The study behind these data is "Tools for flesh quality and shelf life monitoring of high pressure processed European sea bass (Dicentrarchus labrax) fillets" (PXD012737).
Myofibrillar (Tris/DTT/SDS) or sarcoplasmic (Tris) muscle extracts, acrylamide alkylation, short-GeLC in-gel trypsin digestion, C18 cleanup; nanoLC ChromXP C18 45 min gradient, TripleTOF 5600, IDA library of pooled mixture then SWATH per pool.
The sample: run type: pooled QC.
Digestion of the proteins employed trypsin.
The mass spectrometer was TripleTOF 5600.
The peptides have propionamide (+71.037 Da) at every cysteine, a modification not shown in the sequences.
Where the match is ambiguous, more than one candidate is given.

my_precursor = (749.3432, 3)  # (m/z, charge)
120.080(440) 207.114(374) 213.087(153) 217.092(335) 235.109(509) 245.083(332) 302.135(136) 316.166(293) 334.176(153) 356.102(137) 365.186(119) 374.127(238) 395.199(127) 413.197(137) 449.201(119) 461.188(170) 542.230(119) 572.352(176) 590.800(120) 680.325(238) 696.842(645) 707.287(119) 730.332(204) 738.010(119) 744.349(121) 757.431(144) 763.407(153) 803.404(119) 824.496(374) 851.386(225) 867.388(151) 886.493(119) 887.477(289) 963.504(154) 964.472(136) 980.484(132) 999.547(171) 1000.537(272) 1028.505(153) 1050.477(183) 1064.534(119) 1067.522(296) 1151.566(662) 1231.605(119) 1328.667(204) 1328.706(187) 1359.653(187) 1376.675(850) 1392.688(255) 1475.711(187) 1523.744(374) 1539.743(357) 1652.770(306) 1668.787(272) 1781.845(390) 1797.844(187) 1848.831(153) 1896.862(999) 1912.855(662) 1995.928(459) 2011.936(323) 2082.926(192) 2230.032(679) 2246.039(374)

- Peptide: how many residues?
  It has 19 residues.

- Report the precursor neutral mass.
  2245.008 Da, which is the difference m/z − 1.00728 multiplied by 3.

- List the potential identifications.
  FSVDEEFPDLSLHNNHM[+15.9949]AK
ID confidence: 0.99

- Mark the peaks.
  immonium F = 120.080, a2 = 207.114, b2 = 235.109, int. SVD = 302.135, b3-H2O = 316.166, b3 = 334.176, y3 = 365.186, b4 = 449.201, y10²⁺ = 590.800, y12²⁺ = 696.842, b6 = 707.287, y6 = 730.332, y7 = 867.388, y8 = 980.484, b18²⁺ = 1050.477, y9 = 1067.522, y12 = 1392.688, y13 = 1539.743, y14 = 1668.787, y15 = 1797.844, y16 = 1912.855, y17 = 2011.936, b18-NH3 = 2082.926, p = 2246.039

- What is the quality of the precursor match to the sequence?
  By calculation the m/z is 749.3443, which means an error of -1.4 ppm.

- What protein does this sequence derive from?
  creatine kinase (ckmb, A0A8C4FDU7), residues 18 to 36.